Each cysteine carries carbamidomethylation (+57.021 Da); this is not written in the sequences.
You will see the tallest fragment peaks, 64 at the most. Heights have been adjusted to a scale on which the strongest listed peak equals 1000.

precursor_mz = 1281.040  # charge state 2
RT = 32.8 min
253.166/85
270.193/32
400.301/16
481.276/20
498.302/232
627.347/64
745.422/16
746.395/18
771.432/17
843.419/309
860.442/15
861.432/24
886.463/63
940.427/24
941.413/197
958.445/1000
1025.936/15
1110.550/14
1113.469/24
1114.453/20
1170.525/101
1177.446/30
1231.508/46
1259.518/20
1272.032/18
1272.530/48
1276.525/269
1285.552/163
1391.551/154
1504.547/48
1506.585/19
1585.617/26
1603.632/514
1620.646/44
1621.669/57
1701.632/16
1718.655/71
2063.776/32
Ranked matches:
1. IRLDETDDPDDYGDRESGCSFV: fairly confident, 90%
Mods: only the fixed ones | Formula: C105H157N29O44S | Matched intensity: 87% | Bond coverage: 10 of 21 | Neutral mass: 2560.065 Da | Order not shown by the fragments: I1-R2, L3-D4, T6-D7, G13-D14, R15-V22
Fragment assignments: y8+ = 941.413, y10+ = 1113.469, y11+ = 1276.525, y12+ = 1391.551, y13+ = 1506.585, y14+ = 1603.632, y15+ = 1718.655, y18+ = 2063.776, b2+ = 270.193, b4+ = 498.302, b5+ = 627.347, b7+ = 843.419, b8+ = 958.445, b10+ = 1170.525, b11+ = 1285.552, y14-H2O+ = 1585.617, y15-NH3+ = 1701.632, b2-NH3+ = 253.166, b4-NH3+ = 481.276, p-H2O++ = 1272.032, p-NH3++ = 1272.530

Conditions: Sample species: Homo sapiens. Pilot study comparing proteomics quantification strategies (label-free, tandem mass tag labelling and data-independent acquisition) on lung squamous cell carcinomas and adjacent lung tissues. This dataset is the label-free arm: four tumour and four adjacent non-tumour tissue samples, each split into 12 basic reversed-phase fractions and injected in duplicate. Recorded for this sample: material: lung tissue; clinical group: lung squamous cell carcinoma tumor; method: label-free LC-MS/MS, Q Exactive, basic reversed-phase fractionation; fraction: bRPLC fraction 12. Fragmentation technique: HCD.